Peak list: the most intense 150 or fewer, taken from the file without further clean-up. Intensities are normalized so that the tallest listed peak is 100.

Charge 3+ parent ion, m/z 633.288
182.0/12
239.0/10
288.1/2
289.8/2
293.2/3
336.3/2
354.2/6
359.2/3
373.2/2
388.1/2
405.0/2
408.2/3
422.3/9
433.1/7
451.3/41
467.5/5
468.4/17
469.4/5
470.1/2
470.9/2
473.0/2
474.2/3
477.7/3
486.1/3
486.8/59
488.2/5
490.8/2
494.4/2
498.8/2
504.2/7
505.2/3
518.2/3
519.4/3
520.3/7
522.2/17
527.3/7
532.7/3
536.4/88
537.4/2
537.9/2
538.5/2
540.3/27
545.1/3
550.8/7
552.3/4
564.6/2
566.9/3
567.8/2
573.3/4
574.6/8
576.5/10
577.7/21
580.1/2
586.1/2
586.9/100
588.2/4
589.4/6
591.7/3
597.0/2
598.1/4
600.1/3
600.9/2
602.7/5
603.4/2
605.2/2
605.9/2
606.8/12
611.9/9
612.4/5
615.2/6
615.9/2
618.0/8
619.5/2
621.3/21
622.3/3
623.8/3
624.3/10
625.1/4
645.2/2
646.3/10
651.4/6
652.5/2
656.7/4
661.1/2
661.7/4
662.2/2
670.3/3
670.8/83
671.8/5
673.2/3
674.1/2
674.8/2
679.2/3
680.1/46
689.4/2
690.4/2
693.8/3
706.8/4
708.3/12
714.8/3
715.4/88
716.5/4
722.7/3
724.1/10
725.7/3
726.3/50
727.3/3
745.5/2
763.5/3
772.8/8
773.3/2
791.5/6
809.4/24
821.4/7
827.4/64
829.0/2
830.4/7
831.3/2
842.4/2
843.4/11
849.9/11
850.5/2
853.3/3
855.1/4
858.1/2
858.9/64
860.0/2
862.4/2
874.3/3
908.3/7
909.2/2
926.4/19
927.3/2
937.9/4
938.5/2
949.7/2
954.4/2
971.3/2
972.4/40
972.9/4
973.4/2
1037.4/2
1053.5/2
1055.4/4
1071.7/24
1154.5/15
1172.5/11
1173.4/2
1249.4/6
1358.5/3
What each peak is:
ion	m/z
y1 +Y	182.0
y2 +G	239.0
y3 +D	354.2
y5 +AD	540.3
y6 +W	726.3
y7 +T	827.4
y8 +V	926.4
y9 +E	1055.4
b1 +(tmtpro)-Y	468.4
b4 +PDY	843.4
b4^2+	422.3
b5 +E	972.4
b5^2+	486.8
b6 +V	1071.7
b6^2+	536.4
b7 +T	1172.5
b7^2+	586.9
b8^2+ +W	680.1
b9^2+ +A	715.4
b10^2+ +D	772.8
b12^2+ +DG	858.9
y5-H2O	522.2
y6-H2O	708.3
y7-H2O	809.4
b7-H2O^2+	577.7
b8-H2O^2+	670.8
b12-H2O^2+	849.9
b1 iso1	469.4
y6 iso1	727.3
y8 iso1	927.3
b7 iso1	1173.4
Putative peptide: (tmtpro)-YPDYEVTWADDGY 99%
PTMs: a TMTpro tag on the N-terminus | Calculated mass: 1896.8379 Da | Explained intensity: 66% | Bonds covered: 10 of 12 | Source protein: 14 kDa phosphohistidine phosphatase (Phpt1, Q9DAK9) | Protein positions: 112-124 | Precursor neutral mass: 1896.842 Da | Residues whose order the peaks leave open: P2-Y4

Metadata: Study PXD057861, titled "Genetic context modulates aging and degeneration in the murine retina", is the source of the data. The biological material was derived from Mus musculus. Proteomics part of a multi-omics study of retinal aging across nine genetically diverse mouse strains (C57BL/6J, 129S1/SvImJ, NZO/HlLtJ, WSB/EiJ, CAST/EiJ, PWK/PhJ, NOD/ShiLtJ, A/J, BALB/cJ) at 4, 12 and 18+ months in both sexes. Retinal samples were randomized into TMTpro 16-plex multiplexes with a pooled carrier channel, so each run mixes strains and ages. The sample: material: retina; mixed conditions: nine mouse strains at 4, 12 and 18 months, both sexes, plus pooled carrier channel. Protein digestion was performed with trypsin. MS instrument: Orbitrap Eclipse | fragmentation: CID. MS2 resolution: low (0.5 m/z tolerance).